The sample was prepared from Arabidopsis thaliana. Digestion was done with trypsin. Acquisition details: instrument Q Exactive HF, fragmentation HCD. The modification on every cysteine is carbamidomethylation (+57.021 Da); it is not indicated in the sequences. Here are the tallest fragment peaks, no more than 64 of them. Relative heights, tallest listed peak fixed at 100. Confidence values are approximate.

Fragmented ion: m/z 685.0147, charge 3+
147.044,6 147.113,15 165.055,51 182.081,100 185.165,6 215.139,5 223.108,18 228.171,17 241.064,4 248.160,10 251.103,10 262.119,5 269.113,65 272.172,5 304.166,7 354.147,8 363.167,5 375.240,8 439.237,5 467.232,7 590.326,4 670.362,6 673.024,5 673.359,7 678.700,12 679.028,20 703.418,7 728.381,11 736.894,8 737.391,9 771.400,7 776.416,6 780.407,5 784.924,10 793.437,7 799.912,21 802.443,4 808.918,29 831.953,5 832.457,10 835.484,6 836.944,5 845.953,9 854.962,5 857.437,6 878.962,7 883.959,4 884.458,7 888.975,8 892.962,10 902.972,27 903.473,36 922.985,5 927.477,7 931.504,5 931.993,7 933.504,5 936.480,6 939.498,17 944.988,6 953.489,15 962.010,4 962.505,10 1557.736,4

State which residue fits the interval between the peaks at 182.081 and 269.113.
Gap 87.032: serine (S), residue mass 87.032.

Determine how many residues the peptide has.
Length: 19 residues.

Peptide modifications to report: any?
None.

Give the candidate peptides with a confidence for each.
#1 VKFNTLETTLTHSSGPASY 99%

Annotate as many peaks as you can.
[(182.081, "y1"), (269.113, "y2"), (808.918, "b15++"), (799.912, "b15-H2O++"), (228.171, "b2"), (728.381, "b13-NH3++"), (892.962, "b17++"), (832.457, "b7"), (251.103, "y2-H2O"), (737.391, "b13++ isotope"), (736.894, "b13++"), (375.240, "b3"), (703.418, "b6"), (771.400, "b14-H2O++"), (884.458, "b17-H2O++ isotope"), (927.477, "b18-H2O++"), (857.437, "b16++"), (936.480, "b18++"), (933.504, "b8"), (363.167, "int FNT"), (780.407, "b14++"), (262.119, "int FN"), (215.139, "int TL"), (883.959, "b17-H2O++"), (590.326, "b5")]

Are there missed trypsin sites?
Missed after K2; count 1.

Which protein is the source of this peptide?
12S seed storage protein CRA1 (CRA1, P15455), residues 446 to 464; number of other genes with the same peptide: 5.

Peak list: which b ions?
b2, b3, b5, b6, b7, b8, b13, b14, b15, b16, b17 and b18.